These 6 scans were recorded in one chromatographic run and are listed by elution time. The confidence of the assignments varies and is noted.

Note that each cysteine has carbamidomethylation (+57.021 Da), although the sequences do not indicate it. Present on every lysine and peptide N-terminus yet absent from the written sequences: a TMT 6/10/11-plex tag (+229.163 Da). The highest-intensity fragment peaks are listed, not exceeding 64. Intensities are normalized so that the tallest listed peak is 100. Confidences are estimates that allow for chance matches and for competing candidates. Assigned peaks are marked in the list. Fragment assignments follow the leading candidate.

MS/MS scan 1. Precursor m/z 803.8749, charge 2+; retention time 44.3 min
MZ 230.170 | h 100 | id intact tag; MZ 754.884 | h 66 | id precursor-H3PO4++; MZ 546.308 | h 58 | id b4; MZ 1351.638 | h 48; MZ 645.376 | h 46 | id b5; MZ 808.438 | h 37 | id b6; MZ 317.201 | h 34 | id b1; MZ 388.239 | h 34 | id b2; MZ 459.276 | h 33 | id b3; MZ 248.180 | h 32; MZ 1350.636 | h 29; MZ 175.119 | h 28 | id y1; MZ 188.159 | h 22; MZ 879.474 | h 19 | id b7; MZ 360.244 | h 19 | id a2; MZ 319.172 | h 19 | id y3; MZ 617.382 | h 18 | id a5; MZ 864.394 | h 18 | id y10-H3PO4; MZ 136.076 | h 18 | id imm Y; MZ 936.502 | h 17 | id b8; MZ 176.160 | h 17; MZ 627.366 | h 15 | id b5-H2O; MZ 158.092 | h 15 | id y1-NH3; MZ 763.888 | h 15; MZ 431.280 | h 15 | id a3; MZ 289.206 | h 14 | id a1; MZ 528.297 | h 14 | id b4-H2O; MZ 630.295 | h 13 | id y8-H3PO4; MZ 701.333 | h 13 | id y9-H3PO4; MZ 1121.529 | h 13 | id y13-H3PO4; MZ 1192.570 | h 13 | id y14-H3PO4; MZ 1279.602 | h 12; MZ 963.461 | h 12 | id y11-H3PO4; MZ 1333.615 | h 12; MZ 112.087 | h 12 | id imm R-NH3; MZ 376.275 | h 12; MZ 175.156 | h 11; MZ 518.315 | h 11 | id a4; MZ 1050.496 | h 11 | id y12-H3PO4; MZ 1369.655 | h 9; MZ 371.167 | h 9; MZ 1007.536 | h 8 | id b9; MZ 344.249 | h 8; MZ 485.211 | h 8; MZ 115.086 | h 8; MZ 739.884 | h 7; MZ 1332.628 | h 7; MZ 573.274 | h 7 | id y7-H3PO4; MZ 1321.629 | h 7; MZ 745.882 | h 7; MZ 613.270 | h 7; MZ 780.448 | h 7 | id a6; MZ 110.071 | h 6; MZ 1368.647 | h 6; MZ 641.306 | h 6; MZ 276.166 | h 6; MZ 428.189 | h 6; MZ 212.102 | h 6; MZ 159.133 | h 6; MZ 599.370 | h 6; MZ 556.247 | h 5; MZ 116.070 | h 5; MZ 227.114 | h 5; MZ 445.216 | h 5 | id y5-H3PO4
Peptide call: SAASVYAGAGGS[Phospho]GSR - 0.95; else SAASVYAGAGGSGS[Phospho]R - 0.05
Explained intensity: 69% | From protein: Keratin, type I cytoskeletal 18 (KRT18, P05783) | Protein positions: 31-45 | Observed mass: 1605.735 Da

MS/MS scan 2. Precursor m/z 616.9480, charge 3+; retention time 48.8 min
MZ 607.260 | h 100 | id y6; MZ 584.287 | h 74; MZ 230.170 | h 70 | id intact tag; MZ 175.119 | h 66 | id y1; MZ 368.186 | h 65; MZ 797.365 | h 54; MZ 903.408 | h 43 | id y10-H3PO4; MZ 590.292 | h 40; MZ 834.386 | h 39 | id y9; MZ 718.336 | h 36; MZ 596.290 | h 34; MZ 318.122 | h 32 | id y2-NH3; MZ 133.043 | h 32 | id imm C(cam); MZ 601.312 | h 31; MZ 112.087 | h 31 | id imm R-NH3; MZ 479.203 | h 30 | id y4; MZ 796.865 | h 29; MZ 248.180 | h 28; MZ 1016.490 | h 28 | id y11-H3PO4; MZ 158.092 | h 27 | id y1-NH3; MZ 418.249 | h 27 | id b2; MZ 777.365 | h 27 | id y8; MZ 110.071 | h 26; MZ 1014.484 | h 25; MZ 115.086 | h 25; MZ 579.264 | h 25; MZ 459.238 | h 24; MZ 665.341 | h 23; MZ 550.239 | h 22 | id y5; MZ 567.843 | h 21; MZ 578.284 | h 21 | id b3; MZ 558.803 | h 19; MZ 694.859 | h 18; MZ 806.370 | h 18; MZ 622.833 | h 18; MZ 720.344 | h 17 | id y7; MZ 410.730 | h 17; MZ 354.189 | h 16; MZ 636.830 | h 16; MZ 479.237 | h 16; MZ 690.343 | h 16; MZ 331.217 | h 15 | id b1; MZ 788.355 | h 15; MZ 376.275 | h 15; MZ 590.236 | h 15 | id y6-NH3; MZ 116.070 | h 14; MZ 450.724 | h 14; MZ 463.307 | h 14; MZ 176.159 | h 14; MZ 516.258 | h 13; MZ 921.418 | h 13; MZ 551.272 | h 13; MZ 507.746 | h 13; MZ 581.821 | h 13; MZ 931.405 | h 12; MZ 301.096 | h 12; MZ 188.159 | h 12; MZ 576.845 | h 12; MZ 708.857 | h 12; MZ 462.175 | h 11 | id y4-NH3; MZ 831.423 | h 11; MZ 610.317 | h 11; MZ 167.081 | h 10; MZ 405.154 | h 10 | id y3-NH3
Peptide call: TSCRLS[Phospho]GGLGAGSCR selected as M+1 - 0.95
Explained intensity: 41% | From protein: Keratin, type I cytoskeletal 17 (KRT17, Q04695) | Protein positions: 27-41 | Observed mass: 1847.822 Da (M+1 peak)

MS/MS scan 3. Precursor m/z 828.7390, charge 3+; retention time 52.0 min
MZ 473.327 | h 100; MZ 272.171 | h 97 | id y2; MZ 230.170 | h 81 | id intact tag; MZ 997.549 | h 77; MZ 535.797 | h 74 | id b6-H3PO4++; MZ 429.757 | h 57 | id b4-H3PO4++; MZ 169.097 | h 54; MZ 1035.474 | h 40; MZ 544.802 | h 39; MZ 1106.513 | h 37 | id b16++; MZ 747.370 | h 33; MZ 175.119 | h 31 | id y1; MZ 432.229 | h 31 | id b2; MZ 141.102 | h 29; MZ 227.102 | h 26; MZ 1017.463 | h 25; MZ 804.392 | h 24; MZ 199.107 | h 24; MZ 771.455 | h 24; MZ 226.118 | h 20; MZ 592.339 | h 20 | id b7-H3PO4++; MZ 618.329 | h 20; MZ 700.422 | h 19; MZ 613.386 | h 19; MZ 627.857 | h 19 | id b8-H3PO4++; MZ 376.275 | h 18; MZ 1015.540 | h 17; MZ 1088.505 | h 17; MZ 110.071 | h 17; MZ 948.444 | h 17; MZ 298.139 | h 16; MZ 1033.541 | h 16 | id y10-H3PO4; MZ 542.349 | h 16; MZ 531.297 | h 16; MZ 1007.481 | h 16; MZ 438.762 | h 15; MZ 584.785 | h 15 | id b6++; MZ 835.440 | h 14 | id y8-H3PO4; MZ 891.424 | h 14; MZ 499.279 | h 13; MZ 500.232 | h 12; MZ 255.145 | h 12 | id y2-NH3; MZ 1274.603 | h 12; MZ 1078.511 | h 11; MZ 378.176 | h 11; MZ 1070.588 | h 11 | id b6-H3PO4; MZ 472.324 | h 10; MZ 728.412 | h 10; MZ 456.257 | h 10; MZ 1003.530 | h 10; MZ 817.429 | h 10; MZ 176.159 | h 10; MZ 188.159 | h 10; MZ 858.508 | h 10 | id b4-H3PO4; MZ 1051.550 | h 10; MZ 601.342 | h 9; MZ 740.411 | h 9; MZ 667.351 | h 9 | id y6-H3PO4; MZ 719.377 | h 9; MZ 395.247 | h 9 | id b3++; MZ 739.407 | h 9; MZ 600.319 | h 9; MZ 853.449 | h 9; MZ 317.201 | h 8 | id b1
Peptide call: SDKS[Phospho]PDLAPTPAPQST[Phospho]PR selected as M+1 - 0.70; else SDKS[Phospho]PDLAPT[Phospho]PAPQSTPR selected as M+1 - 0.15; else SDKS[Phospho]PDLAPTPAPQS[Phospho]TPR selected as M+1 - 0.10
From protein: Eukaryotic translation initiation factor 2A (EIF2A, Q9BY44) | Protein positions: 503-520 | Observed mass: 2483.195 Da (M+1 peak)

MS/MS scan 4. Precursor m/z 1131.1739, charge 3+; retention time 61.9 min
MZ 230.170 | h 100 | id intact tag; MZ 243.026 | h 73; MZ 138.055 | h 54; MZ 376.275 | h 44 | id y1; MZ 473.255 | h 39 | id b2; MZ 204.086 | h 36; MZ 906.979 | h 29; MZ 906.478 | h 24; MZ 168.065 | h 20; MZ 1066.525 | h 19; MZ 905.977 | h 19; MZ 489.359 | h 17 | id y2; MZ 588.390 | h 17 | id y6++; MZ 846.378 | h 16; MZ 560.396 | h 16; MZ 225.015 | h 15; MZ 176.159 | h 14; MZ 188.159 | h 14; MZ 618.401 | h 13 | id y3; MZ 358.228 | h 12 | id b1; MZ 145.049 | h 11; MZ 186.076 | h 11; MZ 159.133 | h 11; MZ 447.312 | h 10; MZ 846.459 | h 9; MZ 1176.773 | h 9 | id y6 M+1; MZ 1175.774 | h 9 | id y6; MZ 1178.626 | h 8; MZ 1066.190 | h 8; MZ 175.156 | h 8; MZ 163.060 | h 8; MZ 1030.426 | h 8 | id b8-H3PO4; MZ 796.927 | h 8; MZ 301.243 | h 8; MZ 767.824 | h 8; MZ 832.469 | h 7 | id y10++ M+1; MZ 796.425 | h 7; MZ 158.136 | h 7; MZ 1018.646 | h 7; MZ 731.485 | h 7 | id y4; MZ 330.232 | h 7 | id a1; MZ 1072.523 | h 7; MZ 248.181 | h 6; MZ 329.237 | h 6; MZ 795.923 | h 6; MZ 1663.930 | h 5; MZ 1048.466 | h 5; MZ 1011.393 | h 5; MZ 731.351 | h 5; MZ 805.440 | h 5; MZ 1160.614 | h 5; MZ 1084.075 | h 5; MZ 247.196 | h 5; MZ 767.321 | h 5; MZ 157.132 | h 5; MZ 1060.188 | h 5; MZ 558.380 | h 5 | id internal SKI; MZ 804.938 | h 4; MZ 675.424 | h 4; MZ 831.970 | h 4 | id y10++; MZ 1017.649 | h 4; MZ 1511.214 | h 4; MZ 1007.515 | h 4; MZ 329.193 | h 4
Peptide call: QN[Deamidated]GS[Phospho]NDSDRY[Phospho]SDNEEDSKIELK - 0.90
Explained intensity: 34% | From protein: Lamina-associated polypeptide 2, isoforms beta/gamma (TMPO, P42167) | Protein positions: 174-195 | Observed mass: 3390.500 Da

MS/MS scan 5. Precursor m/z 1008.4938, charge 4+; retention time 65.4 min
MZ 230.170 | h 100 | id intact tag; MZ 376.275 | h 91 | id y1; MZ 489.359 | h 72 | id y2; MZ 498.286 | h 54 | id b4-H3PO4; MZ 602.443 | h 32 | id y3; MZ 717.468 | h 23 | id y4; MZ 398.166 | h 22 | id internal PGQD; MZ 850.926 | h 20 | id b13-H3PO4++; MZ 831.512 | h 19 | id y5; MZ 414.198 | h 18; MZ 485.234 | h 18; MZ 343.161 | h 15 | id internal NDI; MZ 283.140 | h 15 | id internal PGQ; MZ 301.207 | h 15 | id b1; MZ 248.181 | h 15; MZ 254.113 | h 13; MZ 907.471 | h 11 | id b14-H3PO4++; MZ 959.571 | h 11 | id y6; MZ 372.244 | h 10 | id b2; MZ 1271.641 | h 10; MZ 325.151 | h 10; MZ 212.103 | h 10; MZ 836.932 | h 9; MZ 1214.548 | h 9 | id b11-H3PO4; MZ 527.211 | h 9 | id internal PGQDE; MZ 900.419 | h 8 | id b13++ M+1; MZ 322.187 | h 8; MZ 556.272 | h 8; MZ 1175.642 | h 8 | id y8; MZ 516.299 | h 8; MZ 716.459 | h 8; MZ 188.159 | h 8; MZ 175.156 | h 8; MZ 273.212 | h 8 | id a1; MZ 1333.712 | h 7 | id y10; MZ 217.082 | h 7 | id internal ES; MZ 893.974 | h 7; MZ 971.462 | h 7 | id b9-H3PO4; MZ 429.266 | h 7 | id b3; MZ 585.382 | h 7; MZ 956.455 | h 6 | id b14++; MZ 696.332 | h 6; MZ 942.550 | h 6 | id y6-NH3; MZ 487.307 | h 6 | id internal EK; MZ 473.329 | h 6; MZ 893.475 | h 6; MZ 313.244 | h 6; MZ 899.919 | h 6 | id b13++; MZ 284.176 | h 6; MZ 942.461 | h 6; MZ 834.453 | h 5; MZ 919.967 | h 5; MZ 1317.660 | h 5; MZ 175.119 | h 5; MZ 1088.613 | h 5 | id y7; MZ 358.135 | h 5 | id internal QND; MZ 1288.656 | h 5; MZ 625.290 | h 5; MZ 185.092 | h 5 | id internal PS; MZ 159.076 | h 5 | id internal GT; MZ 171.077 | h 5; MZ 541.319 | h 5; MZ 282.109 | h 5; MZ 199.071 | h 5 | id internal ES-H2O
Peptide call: AAGS[Phospho]PSSSDQDEKLPGQDESTAGTSEQNDILK selected as M+1 - 0.35; else AAGSPS[Phospho]SSDQDEKLPGQDESTAGTSEQNDILK selected as M+1 - 0.30; else AAGSPSS[Phospho]SDQDEKLPGQDESTAGTSEQNDILK selected as M+1 - 0.15; else AAGSPSSS[Phospho]DQDEKLPGQDESTAGTSEQNDILK selected as M+1 - 0.10
From protein: Protein PRRC2C (PRRC2C, Q9Y520) | Protein positions: 184-215 | Observed mass: 4029.946 Da (M+1 peak)

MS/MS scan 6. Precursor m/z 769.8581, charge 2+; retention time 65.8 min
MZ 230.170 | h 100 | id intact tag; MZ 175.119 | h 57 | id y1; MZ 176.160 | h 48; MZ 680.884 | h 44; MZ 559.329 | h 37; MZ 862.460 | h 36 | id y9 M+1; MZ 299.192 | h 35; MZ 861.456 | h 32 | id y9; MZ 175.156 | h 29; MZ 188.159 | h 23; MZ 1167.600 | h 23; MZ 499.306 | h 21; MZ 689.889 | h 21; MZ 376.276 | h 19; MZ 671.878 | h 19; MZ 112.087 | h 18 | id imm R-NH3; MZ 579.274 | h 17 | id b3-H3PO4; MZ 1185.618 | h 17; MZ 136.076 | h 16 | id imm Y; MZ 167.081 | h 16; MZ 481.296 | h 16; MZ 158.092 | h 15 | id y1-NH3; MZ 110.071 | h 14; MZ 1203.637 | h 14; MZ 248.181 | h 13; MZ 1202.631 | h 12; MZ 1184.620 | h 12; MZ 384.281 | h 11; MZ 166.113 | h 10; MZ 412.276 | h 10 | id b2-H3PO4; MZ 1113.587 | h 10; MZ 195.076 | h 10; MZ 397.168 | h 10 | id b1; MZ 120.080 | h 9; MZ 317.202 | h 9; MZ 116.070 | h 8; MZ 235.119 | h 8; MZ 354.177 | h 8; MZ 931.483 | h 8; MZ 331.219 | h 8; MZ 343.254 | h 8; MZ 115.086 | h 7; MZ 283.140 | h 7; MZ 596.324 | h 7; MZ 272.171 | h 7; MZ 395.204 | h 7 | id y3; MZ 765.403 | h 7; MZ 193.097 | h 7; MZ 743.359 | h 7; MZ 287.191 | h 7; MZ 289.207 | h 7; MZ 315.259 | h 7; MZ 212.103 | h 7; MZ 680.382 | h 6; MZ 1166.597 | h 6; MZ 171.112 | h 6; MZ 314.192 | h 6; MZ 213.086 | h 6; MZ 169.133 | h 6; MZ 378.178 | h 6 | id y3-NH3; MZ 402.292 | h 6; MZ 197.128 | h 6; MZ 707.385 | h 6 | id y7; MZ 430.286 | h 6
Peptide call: S[Phospho]LS[Phospho]PGGAALGYR selected as M+1 - 0.99
Explained intensity: 33% | From protein: RNA-binding protein 15 (RBM15, Q96T37) | Protein positions: 292-303 | Observed mass: 1537.702 Da (M+1 peak)

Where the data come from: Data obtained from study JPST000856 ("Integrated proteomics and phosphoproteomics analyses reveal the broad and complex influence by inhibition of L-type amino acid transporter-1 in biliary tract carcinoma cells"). Sample from Homo sapiens. Sample details: strain: KKU-213; material: biliary tract cancer cells; extract: IMAC phosphopeptide enrichment. The digesting enzyme was trypsin. The instrument used was Q Exactive.